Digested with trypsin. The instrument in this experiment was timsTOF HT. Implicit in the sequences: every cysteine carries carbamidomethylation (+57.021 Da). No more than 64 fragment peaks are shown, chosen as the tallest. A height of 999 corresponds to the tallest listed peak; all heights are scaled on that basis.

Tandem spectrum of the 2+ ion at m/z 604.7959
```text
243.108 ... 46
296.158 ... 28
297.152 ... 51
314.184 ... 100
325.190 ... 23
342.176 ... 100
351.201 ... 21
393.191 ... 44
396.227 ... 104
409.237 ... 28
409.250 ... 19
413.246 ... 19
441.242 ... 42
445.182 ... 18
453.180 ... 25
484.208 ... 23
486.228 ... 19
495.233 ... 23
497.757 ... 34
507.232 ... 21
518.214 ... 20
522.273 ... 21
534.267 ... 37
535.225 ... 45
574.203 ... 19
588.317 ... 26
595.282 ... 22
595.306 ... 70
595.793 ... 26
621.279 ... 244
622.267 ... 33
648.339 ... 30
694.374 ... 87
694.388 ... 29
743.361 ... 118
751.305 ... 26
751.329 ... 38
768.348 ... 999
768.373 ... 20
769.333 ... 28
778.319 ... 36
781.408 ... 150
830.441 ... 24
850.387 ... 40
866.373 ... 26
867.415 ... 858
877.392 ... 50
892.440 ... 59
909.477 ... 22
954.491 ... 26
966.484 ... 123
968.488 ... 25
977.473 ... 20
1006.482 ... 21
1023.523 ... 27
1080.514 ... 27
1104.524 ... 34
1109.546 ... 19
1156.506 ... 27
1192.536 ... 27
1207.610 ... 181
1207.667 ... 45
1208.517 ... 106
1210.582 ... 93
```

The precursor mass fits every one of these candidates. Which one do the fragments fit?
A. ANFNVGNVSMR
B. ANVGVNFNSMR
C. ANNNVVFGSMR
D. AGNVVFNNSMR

It is D, AGNVVFNNSMR.

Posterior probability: 99%
Assigned peaks: 243.108 (b3), 314.184 (a4), 342.176 (b4), 393.191 (y3), 441.242 (b5), 507.232 (y4), 588.317 (b6), 595.793 (p-H2O++), 621.279 (y5), 751.329 (y6-NH3), 768.348 (y6), 850.387 (y7-NH3), 867.415 (y7), 966.484 (y8), 1080.514 (y9)